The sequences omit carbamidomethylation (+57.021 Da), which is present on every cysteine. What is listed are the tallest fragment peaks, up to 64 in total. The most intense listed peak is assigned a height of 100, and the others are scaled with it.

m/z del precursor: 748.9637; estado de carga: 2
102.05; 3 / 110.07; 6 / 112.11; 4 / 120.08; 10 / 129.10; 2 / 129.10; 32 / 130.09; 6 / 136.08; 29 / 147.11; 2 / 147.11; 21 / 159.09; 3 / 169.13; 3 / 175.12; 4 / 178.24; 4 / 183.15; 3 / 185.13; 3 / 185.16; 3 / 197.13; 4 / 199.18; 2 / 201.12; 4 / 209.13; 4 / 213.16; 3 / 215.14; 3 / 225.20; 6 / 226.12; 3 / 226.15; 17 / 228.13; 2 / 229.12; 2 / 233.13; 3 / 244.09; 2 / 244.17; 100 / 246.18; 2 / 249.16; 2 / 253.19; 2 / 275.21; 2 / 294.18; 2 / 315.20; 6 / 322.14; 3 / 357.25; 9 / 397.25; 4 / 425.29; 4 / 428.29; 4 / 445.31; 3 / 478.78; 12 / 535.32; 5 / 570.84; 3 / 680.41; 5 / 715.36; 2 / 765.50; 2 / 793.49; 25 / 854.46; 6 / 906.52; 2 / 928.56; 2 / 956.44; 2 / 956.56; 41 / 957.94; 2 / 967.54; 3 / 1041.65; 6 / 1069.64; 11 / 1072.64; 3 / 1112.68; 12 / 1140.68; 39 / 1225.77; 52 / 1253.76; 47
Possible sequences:
  (+42.01)-RLIPTGLYIALPK | possible, 50%
Explained peaks: 129.10 y1-H2O; 130.09 y1-NH3; 136.08 imm Y; 147.11 y1; 185.13 internal IA; 226.15 y2-H2O; 244.17 y2; 357.25 y3; 397.25 b7++; 425.29 b3; 428.29 y4; 478.78 b8++; 535.32 b9++; 570.84 b10++; 680.41 b6; 765.50 a7; 793.49 b7; 928.56 a8; 956.56 b8; 1041.65 a9; 1069.64 b9; 1072.64 y10; 1112.68 a10; 1140.68 b10; 1225.77 a11; 1253.76 b11

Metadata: Sample organism: Prevotella intermedia ATCC 25611 = DSM 20706. Sample conditions: strain: ATCC 25611; medium: brain-heart infusion and tryptic soy broth with hemin, vitamin K and cysteine; time: 24 h growth. Proteolytic enzyme: trypsin. Note that the instrument was Orbitrap Fusion Lumos.